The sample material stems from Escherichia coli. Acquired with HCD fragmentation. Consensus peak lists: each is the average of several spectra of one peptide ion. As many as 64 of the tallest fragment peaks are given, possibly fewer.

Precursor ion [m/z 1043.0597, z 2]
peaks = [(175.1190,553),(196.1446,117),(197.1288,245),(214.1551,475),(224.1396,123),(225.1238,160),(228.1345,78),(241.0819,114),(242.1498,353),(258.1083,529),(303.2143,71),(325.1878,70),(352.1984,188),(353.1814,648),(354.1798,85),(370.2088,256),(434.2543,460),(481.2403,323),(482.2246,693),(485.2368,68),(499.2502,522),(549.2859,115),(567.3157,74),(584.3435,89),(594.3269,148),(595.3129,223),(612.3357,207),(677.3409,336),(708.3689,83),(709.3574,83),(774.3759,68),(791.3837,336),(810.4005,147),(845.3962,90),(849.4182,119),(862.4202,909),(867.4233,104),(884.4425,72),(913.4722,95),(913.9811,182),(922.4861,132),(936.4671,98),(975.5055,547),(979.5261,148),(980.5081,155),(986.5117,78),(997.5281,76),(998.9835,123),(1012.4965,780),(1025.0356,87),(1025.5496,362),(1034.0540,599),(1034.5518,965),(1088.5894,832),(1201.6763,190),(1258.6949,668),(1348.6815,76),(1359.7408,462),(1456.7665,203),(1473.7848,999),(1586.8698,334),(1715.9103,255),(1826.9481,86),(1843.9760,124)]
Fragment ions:
175.12,y1
303.21,y2
434.25,y3
549.29,y4
677.34,y6
791.38,y7
862.42,y8
975.51,y9
1088.59,y10
1201.68,y11
1258.69,y12
1359.74,y13
1473.78,y14
1586.87,y15
1715.91,y16
1843.98,y17
922.49,y17++
242.15,b2
370.21,b3
499.25,b4
612.34,b5
884.44,b8
997.53,b9
845.40,y8-NH3
1456.77,y14-NH3
1826.95,y17-NH3
913.98,y17-NH3++
224.14,b2-H2O
225.12,b2-NH3
352.20,b3-H2O
353.18,b3-NH3
481.24,b4-H2O
482.22,b4-NH3
594.33,b5-H2O
595.31,b5-NH3
708.37,b6-H2O
709.36,b6-NH3
810.40,b7-NH3
867.42,b8-NH3
979.53,b9-H2O
980.51,b9-NH3
214.16,a2
584.34,a5
1034.05,p-H2O++
1034.55,p-NH3++
228.13,IN internal
258.11,QE internal
485.24,QEIN internal
354.18,b3-NH3 iso1
Candidate sequences:
1. QIQEINTGILIANGADMKR (99%)
Modifications: none
Chemical formula: C88H153N27O29S
Explained intensity: 86%
Backbone bonds with an ion: 16 of 18
Source protein: Bifunctional protein GlmU (glmU, P0ACC7)
Location: 164-182
Organism: Escherichia coli
Order not fixed by the main ion series: Q1-I2, G14-A15